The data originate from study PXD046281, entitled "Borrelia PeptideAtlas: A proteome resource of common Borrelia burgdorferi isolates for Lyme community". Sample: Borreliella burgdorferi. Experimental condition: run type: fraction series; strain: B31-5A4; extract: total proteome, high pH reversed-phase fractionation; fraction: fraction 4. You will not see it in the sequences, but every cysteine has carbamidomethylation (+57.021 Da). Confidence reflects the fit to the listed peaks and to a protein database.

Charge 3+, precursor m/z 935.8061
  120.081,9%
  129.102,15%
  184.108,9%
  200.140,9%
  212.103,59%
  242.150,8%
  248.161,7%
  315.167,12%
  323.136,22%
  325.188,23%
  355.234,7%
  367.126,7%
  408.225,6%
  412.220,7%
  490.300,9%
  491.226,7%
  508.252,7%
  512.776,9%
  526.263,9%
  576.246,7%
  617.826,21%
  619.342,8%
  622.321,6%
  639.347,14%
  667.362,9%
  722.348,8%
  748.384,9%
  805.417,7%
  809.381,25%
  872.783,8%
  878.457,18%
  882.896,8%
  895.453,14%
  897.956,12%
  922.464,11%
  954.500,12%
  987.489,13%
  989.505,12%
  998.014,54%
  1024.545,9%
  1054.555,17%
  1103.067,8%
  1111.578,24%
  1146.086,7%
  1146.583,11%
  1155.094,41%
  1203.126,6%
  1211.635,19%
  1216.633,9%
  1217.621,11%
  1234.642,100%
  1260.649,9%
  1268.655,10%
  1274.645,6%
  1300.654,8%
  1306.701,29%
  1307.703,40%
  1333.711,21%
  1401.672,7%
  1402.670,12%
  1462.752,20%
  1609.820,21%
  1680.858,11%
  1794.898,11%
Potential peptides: no peptide assigned